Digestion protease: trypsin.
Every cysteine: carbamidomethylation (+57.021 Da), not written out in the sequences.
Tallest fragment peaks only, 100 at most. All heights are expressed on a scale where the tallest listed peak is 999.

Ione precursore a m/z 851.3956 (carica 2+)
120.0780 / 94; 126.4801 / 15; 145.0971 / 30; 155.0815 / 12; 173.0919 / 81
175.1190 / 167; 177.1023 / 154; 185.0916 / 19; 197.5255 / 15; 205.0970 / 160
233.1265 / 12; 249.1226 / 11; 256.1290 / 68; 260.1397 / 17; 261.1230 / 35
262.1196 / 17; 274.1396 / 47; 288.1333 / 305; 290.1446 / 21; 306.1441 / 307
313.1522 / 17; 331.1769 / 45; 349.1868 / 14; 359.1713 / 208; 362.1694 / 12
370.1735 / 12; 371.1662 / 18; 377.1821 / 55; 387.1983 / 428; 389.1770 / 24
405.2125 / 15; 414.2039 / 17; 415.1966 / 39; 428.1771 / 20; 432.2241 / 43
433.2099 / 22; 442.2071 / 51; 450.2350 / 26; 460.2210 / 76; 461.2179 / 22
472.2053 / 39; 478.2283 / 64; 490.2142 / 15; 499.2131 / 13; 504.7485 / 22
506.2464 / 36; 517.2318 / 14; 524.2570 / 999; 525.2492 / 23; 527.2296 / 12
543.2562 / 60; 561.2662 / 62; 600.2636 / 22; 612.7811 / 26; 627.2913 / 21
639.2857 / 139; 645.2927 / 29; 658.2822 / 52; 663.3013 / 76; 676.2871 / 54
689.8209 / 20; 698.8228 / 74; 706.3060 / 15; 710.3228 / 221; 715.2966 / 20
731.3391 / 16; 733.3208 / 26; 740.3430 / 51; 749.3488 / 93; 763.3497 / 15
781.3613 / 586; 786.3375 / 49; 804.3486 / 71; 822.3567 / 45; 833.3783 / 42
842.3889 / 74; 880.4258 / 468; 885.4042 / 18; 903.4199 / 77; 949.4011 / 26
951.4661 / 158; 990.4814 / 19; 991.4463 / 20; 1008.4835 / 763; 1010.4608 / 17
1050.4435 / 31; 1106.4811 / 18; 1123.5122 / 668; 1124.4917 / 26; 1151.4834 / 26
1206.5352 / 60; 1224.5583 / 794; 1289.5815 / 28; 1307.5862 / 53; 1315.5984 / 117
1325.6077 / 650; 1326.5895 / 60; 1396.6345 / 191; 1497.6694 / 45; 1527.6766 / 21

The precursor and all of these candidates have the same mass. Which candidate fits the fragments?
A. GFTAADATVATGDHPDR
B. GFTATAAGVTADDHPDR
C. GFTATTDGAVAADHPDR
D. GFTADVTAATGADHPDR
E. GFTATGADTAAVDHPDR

Answer: C
How many b and y ions match? 16 for A, 19 for B, 27 for C, 19 for D and 21 for E.

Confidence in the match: 99%
What each peak is: 120.0780: F immonium, 145.0971: internal TA-CO, 155.0815: internal TA-H2O, 173.0919: internal TA, 175.1190: y1, 177.1023: a2, 205.0970: b2, 249.1226: internal FT, 256.1290: internal TAT-H2O, 274.1396: internal TAT, 288.1333: b3-H2O, 290.1446: y2, 306.1441: b3, 349.1868: a4, 359.1713: b4-H2O, 370.1735: y3-NH3, 377.1821: b4, 387.1983: y3, 450.2350: a5, 460.2210: b5-H2O, 478.2283: b5, 504.7485: y10++, 506.2464: y4-H2O, 524.2570: y4, 561.2662: b6-H2O, 612.7811: y12++, 639.2857: y5, 663.3013: y13++, 676.2871: b7-H2O, 689.8209: y14-H2O++, 698.8228: y14++, 710.3228: y6, 733.3208: b8-H2O, 740.3430: y15-H2O++, 749.3488: y15++, 763.3497: y7-H2O, 781.3613: y7, 804.3486: b9-H2O, 822.3567: b9, 842.3889: precursor-H2O++, 880.4258: y8, 903.4199: b10-H2O, 951.4661: y9, 990.4814: y10-H2O, 991.4463: y10-NH3, 1008.4835: y10, 1106.4811: y11-NH3, 1123.5122: y11, 1206.5352: y12-H2O, 1224.5583: y12, 1307.5862: y13-H2O, 1315.5984: b14, 1325.6077: y13, 1396.6345: y14, 1497.6694: y15, 1527.6766: b16